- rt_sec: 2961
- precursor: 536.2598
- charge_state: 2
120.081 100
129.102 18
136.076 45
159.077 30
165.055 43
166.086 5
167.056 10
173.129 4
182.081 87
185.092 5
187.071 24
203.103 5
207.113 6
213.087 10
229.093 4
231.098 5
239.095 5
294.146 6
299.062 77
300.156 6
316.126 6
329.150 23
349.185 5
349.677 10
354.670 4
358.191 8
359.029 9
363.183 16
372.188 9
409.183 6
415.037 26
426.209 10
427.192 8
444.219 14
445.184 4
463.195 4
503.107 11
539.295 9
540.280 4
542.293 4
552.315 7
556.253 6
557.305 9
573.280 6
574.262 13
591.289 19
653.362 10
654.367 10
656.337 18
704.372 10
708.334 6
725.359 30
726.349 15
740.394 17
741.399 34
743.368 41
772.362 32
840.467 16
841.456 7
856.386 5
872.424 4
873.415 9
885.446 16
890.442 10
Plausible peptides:
- DAIKNNSFY (99%)
Modifications: none | Theoretical neutral mass: 1070.5033 Da | Precursor mass error: +1.7 ppm | Cleavages seen: 6 of 8 | Protein: Xanthine dehydrogenase/oxidase (XDH, P47989) | Location: 701-709 | Organism: Homo sapiens | Precursor neutral mass: 1070.505 Da
Fragment annotation:
* 120.08 = imm(F)
* 136.08 = imm(Y)
* 159.08 = a2
* 182.08 = y1
* 187.07 = b2
* 229.09 = int. NN
* 300.16 = b3
* 316.13 = int. NNS
* 329.15 = y2
* 363.18 = b7-H2O^2
* 372.19 = b7^2
* 444.22 = int. KNNS
* 463.20 = int. NNSF
* 542.29 = b5
* 656.34 = b6
* 725.36 = b7-H2O
* 743.37 = b7
* 772.36 = y6
* 872.42 = b8-H2O
* 873.42 = b8-NH3
* 885.45 = y7
* 890.44 = b8

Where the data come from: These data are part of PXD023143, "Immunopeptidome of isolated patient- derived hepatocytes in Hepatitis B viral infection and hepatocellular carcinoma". Sample organism: Homo sapiens. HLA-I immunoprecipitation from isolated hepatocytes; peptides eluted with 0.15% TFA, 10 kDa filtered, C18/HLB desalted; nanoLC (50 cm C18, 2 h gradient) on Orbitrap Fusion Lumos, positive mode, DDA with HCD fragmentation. Experimental condition: extract: HLA-I bound peptides (immunoprecipitation). These are peptides measured without any protease digest. Spectra from Orbitrap Fusion Lumos, fragmentation method HCD.